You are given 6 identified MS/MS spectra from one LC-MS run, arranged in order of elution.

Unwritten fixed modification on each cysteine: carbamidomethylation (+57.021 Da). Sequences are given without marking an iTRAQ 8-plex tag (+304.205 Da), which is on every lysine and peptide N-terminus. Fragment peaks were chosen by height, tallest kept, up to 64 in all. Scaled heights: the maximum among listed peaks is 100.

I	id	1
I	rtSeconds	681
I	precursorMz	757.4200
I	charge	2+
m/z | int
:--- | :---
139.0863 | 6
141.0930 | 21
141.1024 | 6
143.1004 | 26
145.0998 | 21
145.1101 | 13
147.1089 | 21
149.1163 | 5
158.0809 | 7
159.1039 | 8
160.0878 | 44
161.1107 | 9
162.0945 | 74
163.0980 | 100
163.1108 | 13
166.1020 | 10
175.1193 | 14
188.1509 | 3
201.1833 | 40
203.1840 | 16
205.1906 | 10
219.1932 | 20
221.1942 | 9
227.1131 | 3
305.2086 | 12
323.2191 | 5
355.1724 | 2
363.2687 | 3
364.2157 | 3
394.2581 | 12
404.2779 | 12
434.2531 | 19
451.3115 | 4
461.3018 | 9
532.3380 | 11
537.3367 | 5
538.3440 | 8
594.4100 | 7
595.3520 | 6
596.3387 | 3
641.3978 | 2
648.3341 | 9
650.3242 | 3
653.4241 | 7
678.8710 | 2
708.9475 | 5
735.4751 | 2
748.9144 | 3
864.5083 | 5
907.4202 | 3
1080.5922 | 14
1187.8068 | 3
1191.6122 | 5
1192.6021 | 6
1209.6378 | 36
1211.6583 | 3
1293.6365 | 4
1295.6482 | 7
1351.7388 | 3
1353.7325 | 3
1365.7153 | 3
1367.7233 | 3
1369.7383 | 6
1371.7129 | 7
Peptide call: ESEEQKR (90%)
Peak identities:
434.2531 → b1
1080.5922 → y6
175.1193 → y1
305.2086 → whole tag
864.5083 → y4
650.3242 → b3
748.9144 → precursor-NH3++
907.4202 → b5
735.4751 → y3

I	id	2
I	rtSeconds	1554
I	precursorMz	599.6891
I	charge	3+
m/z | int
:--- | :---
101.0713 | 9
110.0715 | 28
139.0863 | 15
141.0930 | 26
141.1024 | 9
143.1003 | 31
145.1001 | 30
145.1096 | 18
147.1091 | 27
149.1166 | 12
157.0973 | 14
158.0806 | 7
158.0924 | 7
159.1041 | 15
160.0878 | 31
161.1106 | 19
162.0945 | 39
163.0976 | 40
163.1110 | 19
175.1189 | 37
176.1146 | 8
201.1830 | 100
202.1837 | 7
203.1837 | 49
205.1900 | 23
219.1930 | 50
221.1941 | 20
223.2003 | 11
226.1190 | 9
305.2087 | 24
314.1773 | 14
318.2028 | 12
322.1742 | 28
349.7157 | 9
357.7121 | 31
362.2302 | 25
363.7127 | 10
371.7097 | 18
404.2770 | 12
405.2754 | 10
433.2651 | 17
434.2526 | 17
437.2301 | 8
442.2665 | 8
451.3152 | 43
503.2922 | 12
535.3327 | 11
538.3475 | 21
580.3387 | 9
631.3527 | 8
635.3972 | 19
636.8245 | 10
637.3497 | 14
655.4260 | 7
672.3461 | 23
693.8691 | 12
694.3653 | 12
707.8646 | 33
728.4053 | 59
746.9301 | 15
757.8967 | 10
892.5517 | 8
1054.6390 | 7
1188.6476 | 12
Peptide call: GAFGKPQGTVAR (99%)
Peak identities:
728.4053 → y7
175.1189 → y1
362.2302 → b1
433.2651 → b2
637.3497 → b4
503.2922 → y5
535.3327 → b5++
405.2754 → a2
101.0713 → immonium Q
580.3387 → b3
631.3527 → y6
158.0924 → y1-NH3

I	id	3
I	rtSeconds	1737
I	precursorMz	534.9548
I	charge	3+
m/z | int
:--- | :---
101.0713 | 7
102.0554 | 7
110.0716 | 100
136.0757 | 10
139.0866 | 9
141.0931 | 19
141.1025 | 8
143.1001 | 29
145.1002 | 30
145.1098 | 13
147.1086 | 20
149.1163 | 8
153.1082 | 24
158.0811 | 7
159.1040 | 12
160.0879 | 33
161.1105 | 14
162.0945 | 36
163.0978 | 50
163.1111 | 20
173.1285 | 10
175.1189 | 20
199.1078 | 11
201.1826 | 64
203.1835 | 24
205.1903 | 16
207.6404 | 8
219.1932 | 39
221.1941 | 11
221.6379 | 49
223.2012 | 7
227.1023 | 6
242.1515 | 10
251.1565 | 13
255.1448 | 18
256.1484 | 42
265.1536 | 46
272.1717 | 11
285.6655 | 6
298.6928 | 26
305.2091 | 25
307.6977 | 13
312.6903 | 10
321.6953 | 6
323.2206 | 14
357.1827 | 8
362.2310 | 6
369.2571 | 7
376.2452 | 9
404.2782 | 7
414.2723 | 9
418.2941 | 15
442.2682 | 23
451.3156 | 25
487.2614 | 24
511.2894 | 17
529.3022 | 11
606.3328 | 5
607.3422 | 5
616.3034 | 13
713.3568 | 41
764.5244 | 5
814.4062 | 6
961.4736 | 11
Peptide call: HSIFTPETNPR (99%)
Peak identities:
110.0716 → immonium H
221.6379 → b1++
265.1536 → b2++
256.1484 → b2-H2O++
713.3568 → y6
487.2614 → y4
442.2682 → b1
175.1189 → y1
255.1448 → y2-NH3
511.2894 → b2-H2O
616.3034 → y5
529.3022 → b2
961.4736 → y8
272.1717 → y2
312.6903 → b3-H2O++
414.2723 → a1
357.1827 → y6++
102.0554 → immonium E
321.6953 → b3++
814.4062 → y7

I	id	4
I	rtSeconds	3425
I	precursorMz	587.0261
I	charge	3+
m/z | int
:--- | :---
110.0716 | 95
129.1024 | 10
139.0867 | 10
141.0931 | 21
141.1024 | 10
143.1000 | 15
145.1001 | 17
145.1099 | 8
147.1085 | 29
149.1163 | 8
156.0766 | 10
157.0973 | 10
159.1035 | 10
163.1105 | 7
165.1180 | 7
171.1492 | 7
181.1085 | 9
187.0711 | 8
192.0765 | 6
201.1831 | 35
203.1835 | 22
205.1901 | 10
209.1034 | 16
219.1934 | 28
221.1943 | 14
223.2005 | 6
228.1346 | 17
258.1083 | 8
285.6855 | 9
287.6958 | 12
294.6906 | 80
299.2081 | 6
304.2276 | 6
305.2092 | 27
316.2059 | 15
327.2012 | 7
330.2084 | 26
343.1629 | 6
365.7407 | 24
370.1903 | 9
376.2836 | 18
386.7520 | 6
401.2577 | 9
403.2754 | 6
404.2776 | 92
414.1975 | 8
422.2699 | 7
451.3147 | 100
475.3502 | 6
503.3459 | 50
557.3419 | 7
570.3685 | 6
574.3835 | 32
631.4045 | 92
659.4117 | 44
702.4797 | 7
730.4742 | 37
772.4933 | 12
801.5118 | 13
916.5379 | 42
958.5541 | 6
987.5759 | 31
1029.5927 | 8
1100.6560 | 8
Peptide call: ALGSLPSGLAHK (90%)
Peak identities:
451.3147 → y1
110.0716 → immonium H
294.6906 → y2++
659.4117 → y3
916.5379 → y6
987.5759 → b8
305.2092 → whole tag
330.2084 → y3++
772.4933 → y4
1100.6560 → b9
386.7520 → y4++

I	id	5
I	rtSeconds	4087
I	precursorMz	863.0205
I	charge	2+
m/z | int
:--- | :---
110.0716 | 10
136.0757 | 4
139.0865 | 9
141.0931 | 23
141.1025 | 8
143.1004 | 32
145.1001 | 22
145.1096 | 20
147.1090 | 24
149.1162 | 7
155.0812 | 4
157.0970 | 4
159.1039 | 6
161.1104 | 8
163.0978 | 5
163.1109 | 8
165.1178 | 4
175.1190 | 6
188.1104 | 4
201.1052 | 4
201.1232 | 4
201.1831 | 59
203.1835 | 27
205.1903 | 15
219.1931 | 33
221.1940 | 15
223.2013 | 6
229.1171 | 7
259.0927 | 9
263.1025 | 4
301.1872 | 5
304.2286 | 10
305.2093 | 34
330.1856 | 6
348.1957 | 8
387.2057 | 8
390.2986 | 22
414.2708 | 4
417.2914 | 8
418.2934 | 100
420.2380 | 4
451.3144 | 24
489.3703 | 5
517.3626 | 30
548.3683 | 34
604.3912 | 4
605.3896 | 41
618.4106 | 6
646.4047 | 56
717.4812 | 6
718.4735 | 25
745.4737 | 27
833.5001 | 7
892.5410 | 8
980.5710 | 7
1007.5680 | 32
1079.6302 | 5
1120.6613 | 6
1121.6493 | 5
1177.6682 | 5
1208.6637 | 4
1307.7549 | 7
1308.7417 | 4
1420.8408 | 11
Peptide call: IVEVFDIGPK (99%)
Peak identities:
418.2934 → b1
646.4047 → b3
605.3896 → y3
548.3683 → y2
305.2093 → whole tag
1007.5680 → b6
517.3626 → b2
745.4737 → b4
718.4735 → y4
451.3144 → y1
390.2986 → a1
892.5410 → b5
980.5710 → y6
1307.7549 → y9
229.1171 → internal VE
833.5001 → y5
618.4106 → a3
717.4812 → a4
489.3703 → a2
1177.6682 → b8
1079.6302 → y7
201.1232 → internal VE-CO
155.0812 → internal GP
263.1025 → internal FD

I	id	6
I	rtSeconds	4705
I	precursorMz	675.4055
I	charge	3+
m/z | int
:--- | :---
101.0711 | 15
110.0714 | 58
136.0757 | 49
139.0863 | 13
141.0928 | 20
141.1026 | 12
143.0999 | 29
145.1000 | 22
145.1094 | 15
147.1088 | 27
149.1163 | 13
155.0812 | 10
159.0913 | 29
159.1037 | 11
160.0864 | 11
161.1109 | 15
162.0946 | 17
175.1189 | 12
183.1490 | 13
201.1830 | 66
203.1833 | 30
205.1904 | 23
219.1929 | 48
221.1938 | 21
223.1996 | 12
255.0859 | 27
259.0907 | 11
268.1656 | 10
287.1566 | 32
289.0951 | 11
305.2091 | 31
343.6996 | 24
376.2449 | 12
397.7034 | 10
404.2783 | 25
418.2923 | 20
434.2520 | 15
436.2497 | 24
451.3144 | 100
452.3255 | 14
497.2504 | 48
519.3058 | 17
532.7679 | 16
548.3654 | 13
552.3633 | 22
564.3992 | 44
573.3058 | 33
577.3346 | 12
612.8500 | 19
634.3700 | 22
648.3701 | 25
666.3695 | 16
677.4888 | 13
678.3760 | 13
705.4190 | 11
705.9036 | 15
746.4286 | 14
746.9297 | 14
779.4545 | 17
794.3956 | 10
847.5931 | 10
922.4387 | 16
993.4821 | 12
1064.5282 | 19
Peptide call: ESLCQAALGLILK (99%)
Peak identities:
451.3144 → y1
564.3992 → y2
305.2091 → whole tag
634.3700 → b3
1064.5282 → b7
101.0711 → immonium Q
434.2520 → b1
677.4888 → y3
993.4821 → b6
847.5931 → y5
794.3956 → b4

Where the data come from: Sample organism: Homo sapiens. The peptides result from digestion with trypsin. The measurements were made on Q Exactive.